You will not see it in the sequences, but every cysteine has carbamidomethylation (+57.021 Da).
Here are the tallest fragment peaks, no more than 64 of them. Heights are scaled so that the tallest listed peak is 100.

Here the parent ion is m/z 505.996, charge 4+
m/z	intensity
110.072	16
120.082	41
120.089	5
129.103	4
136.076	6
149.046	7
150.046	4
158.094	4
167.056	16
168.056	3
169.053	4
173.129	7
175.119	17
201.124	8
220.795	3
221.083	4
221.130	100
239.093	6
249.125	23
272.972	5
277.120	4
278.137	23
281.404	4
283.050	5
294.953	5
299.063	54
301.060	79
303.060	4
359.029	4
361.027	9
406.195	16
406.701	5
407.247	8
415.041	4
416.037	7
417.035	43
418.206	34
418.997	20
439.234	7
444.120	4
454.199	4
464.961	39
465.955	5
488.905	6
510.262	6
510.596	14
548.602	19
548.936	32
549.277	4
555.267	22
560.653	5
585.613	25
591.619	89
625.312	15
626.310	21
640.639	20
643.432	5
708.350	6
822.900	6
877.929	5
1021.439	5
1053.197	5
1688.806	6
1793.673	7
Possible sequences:
  TFEDITRAFEGQAHGADR (near certain, 99%)
Modifications: none; Formula: C86H129N27O30; Intensity explained: 50%; Cleavages seen: 10 of 17; Measured neutral mass: 2019.955 Da
Assigned peaks:
110.072	16	immonium H
120.082	41	immonium F
120.089	5	?
129.103	4	?
136.076	6	?
149.046	7	?
150.046	4	?
158.094	4	y1-NH3
167.056	16	?
168.056	3	?
169.053	4	?
173.129	7	?
175.119	17	y1
201.124	8	?
220.795	3	?
221.083	4	?
221.130	100	a2
239.093	6	?
249.125	23	b2
272.972	5	?
277.120	4	internal FE
278.137	23	y5(2+)
281.404	4	?
283.050	5	?
294.953	5	?
299.063	54	?
301.060	79	?
303.060	4	?
359.029	4	?
361.027	9	?
406.195	16	y8(2+)
406.701	5	?
407.247	8	?
415.041	4	?
416.037	7	?
417.035	43	?
418.206	34	y4
418.997	20	?
439.234	7	?
444.120	4	?
454.199	4	?
464.961	39	?
465.955	5	?
488.905	6	?
510.262	6	y14(3+)
510.596	14	?
548.602	19	y15(3+)
548.936	32	y15(3+) M+1
549.277	4	?
555.267	22	y5
560.653	5	?
585.613	25	?
591.619	89	y16(3+)
625.312	15	?
626.310	21	y6
640.639	20	y17(3+)
643.432	5	?
708.350	6	y13(2+)
822.900	6	?
877.929	5	y16-H2O(2+)
1021.439	5	?
1053.197	5	?
1688.806	6	?
1793.673	7	?

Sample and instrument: The sample under study is from Homo sapiens. Peptides were produced with trypsin as the protease. Fragmentation was done with HCD.